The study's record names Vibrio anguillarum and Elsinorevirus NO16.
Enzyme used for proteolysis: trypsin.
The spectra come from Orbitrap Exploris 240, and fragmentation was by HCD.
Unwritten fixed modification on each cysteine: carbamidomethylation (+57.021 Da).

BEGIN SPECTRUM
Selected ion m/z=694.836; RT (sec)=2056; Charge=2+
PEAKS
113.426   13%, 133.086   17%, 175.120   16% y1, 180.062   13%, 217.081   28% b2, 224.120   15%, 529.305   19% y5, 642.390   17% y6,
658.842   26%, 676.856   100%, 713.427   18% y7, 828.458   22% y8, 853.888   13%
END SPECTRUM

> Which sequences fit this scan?
TDETNDALSPAVR, high